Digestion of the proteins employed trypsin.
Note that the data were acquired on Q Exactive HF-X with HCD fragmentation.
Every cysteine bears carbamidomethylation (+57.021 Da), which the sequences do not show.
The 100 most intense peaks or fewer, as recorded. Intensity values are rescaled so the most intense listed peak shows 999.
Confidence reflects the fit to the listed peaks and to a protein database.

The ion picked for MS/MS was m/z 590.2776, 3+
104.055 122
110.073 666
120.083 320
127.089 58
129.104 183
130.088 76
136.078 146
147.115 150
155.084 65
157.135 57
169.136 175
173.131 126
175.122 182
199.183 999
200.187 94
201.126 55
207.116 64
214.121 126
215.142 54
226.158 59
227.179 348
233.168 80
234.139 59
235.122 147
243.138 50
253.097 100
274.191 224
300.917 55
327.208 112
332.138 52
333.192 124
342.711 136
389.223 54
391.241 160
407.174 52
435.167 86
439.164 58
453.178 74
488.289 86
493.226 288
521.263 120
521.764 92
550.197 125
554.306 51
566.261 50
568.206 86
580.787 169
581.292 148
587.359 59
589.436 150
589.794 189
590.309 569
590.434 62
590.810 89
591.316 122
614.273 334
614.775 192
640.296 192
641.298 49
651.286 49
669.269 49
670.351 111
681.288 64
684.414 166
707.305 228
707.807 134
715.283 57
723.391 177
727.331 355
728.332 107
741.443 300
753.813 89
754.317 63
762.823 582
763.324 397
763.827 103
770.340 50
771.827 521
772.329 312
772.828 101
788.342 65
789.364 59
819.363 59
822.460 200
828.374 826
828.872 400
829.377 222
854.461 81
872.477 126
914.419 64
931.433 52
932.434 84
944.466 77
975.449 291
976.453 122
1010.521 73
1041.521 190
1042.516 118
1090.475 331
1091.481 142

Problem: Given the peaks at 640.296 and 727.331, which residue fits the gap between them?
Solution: For a gap of 87.035, the match is serine (S), with residue mass 87.032.

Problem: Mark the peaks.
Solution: {"175.122": "y1 +R", "333.192": "y3 +SA", "493.226": "y4 +C", "640.296": "y5 +F", "727.331": "y6 +S", "828.374": "y7 +T", "975.449": "y8 +F", "1090.475": "y9 +D", "614.273": "y10(2+) +H", "707.305": "y12(2+) +GE", "771.827": "y13(2+) +E", "227.179": "b2 +IL", "762.823": "y13-H2O(2+)", "819.363": "y14-H2O(2+)", "199.183": "a2", "215.142": "int LE-CO", "243.138": "int LE", "253.097": "int HD", "439.164": "int GEHD", "453.178": "int EGEH", "110.073": "imm H", "120.083": "imm F", "200.187": "a2+i", "614.775": "y10(2+)+i", "641.298": "y5+i", "707.807": "y12(2+)+i", "728.332": "y6+i", "763.324": "y13-H2O(2+)+i", "763.827": "y13-H2O(2+)+2i", "772.329": "y13(2+)+i", "772.828": "y13(2+)+2i", "829.377": "y7+i", "976.453": "y8+i", "1091.481": "y9+i"}

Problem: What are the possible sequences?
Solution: ILEGEHDFTSFCSAR, firm
Probable second peptide in the scan: HPDFQYPFK (2+), giving y1 147.115, b2 235.122, y3 391.241, y4 554.306, b6 788.342, y7 944.466, y8 1041.521